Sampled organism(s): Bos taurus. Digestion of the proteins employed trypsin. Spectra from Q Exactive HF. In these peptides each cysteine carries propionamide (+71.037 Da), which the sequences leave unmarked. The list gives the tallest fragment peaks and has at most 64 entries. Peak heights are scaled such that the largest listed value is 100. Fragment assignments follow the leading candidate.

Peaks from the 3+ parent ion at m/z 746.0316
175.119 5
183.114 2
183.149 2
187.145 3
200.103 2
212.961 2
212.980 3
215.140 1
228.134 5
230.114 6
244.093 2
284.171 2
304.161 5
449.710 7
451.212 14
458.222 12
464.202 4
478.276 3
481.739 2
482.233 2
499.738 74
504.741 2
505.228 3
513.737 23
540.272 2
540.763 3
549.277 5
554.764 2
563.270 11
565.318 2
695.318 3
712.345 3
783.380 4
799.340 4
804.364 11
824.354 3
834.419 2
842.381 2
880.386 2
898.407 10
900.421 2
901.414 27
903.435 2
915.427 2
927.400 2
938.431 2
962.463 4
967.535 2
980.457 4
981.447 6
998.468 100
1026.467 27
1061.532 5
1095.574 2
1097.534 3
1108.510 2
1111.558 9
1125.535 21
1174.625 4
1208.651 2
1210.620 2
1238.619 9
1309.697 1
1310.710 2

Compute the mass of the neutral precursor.
From (m/z − 1.00728) × 3 we get 2235.073 Da.

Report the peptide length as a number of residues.
19 residues in total.

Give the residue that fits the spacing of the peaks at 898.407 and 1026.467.
The gap is 128.060, which matches glutamine (Q), residue mass 128.059.

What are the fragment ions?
{"y8": 998.468, "y8^2": 499.738, "y7": 901.414, "b9": 1026.467, "b9^2": 513.737, "b10": 1125.535, "y7^2": 451.212, "y6": 804.364, "b10^2": 563.270, "b8": 898.407, "b11": 1238.619, "y9": 1111.558, "b8^2": 449.710, "y8-NH3": 981.447, "b10-CH4SO": 1061.532, "b2": 228.134, "y2": 304.161, "y1": 175.119, "b11-CH4SO": 1174.625, "b7": 783.380, "y8-H2O": 980.457, "b9-CH4SO": 962.463, "b6-NH3": 695.318, "b9-NH3^2": 505.228, "b4": 478.276, "b6": 712.345, "a10": 1097.534, "internal-DQ": 244.093, "y10": 1210.620, "b10-NH3^2": 554.764, "b10-NH3": 1108.510}

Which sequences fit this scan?
VQIHSM(ox)ADQVLPPGWQEER (99%)

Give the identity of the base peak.
mz=998.468; ion=y8; description=the last 8 residues (PPGWQEER), charge 1+

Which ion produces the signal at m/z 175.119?
Ion y1 is the peak at m/z 175.119: the last residue (R), charge 1+.